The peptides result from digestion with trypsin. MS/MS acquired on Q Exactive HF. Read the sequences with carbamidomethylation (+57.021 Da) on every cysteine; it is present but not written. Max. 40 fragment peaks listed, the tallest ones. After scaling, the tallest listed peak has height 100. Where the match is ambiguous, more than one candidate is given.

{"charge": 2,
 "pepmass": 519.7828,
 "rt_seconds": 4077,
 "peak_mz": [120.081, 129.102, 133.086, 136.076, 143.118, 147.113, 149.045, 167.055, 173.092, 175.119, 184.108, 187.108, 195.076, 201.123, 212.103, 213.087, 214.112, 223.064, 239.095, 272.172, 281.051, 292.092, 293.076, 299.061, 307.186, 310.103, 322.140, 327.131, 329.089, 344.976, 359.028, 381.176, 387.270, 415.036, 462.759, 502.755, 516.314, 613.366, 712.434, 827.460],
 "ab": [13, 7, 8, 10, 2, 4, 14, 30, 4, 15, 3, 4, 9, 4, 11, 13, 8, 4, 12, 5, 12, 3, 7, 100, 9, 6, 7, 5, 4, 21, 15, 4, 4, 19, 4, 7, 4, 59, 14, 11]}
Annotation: 175.119 -> y_1 +R, 387.270 -> y_3 +LV, 516.314 -> y_4 +E, 613.366 -> y_5 +P, 307.186 -> y_5^2, 712.434 -> y_6 +V, 827.460 -> y_7 +D, 462.759 -> y_8^2 +P, 212.103 -> b_2 +NP, 327.131 -> b_3 +D, 195.076 -> b_2-NH3, 310.103 -> b_3-NH3, 184.108 -> a_2
Possible peptides:
* NPDVPELVR (prob. 99%)
PTMs: none | Molecular formula: C45H75N13O15 | Monoisotopic mass: 1037.5506 Da | Mass error: +0.5 ppm | Share of listed intensity explained: 31% | Bond coverage: 7 of 8 | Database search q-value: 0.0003 | Order taken from the database: L7-V8